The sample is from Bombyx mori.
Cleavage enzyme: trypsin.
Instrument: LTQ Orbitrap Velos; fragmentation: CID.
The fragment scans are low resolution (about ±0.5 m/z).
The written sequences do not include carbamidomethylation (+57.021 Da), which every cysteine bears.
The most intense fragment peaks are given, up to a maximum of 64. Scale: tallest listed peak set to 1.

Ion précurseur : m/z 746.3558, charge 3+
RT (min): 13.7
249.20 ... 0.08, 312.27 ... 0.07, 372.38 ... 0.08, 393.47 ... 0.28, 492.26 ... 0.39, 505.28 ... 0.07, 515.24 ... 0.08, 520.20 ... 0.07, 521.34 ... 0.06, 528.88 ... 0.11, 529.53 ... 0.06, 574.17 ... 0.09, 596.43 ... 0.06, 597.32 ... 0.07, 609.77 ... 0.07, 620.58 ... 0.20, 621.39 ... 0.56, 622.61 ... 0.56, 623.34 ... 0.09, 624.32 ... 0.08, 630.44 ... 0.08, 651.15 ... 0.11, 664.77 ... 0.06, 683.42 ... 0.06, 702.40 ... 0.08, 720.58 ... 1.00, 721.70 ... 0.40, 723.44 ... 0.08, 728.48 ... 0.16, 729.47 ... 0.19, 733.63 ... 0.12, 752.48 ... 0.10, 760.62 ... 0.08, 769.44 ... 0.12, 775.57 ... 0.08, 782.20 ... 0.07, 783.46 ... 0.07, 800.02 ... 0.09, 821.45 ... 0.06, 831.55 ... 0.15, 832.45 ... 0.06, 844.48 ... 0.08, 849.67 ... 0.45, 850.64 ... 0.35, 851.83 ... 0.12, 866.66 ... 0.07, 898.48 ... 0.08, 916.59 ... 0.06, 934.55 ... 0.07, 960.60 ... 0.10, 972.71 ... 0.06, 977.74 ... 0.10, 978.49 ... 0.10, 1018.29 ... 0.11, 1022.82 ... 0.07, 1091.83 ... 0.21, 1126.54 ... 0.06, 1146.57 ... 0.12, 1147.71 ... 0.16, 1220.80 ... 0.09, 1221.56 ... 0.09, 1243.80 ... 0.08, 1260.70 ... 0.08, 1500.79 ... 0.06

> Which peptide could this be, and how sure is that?
DTGKHTEFTENQEVEVFAR
ID confidence: almost certain, 99%

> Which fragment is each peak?
393.47 [y(3)] | 492.26 [y(4)] | 574.17 [b(10) 2+] | 621.39 [y(5)] | 623.34 [b(6)-NH3] | 720.58 [y(6)] | 721.70 [y(6) M+1] | 752.48 [b(7)-NH3] | 769.44 [b(7)] | 831.55 [y(7)-H2O] | 832.45 [y(7)-H2O M+1] | 849.67 [y(7)] | 898.48 [b(8)-H2O] | 916.59 [b(8)] | 960.60 [y(8)-NH3] | 977.74 [y(8)] | 1091.83 [y(9)] | 1146.57 [b(10)] | 1220.80 [y(10)] | 1260.70 [b(11)] | 1500.79 [b(13)-NH3]

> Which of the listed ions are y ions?
y3, y4, y5, y6, y7, y8, y9 and y10.

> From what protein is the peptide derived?
Agenet-like domain-containing protein (A0A8R2LVM1), residues 53 to 71; number of other genes with the same peptide: 5.

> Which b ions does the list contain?
b7, b8, b10 and b11.

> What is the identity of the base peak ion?
The identity of the m/z 720.58 peak is y(6): the last 6 residues (VEVFAR), charge 1+.